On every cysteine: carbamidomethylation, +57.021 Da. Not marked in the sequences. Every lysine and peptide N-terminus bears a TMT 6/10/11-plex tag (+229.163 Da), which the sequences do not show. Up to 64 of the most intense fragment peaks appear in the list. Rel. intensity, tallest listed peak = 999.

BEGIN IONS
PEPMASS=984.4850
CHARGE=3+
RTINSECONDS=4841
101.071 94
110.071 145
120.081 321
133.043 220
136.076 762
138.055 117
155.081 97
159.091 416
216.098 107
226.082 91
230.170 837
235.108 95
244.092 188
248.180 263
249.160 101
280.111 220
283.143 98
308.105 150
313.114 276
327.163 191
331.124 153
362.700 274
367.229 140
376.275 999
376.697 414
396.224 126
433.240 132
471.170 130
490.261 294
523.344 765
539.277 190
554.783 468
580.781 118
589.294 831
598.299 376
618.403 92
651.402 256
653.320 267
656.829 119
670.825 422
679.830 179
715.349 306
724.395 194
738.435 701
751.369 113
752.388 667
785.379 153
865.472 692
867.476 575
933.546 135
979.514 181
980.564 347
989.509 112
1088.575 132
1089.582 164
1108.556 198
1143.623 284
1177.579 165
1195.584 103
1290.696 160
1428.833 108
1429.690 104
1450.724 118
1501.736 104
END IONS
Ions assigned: {"376.275": "y1 +K", "523.344": "y2 +F", "651.402": "y3 +Q", "738.435": "y4 +S", "867.476": "y5 +E", "980.564": "y6 +L", "1143.623": "y7 +Y", "1290.696": "y8 +F", "1450.724": "y9 +C", "367.229": "b1 +H", "539.277": "b3 +GD", "653.320": "b4 +N", "327.163": "b4(2+)", "752.388": "b5 +V", "376.697": "b5(2+)", "865.472": "b6 +I", "433.240": "b6(2+)", "979.514": "b7 +N", "490.261": "b7(2+)", "1108.556": "b8 +E", "554.783": "b8(2+)", "1195.584": "b9 +S", "598.299": "b9(2+)", "679.830": "b10(2+) +Y", "1429.690": "b11 +A", "715.349": "b11(2+)", "1177.579": "b9-H2O", "589.294": "b9-H2O(2+)", "670.825": "b10-H2O(2+)", "724.395": "a5", "216.098": "int(SQ)", "226.082": "int(NE-H2O)", "235.108": "int(YA)", "244.092": "int(NE)", "280.111": "int(CF-CO)", "308.105": "int(CF)", "313.114": "int(NES-H2O)", "331.124": "int(NES)", "471.170": "int(CFY)", "101.071": "Imm-Q", "110.071": "Imm-H", "120.081": "Imm-F", "133.043": "Imm-C(cam)", "136.076": "Imm-Y", "230.170": "whole tag"}
Leading candidate: HGDNVINESYAACFYLESQFK as its M+1 isotope, 0.90
Mods: only the fixed ones
Chemical formula: C127[13C]8H198N30[15N]2O40S
Monoisotopic mass: 2949.4373 Da
Matched intensity: 84%
Neutral mass: 2950.433 Da (M+1 peak)
Stretches of unproven order: G2-D3

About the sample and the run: Sample: Oreochromis niloticus niloticus. Sample details: fraction: 10. The protein sample was treated with trypsin for digestion. Mass spectrometer Q Exactive, fragmentation HCD.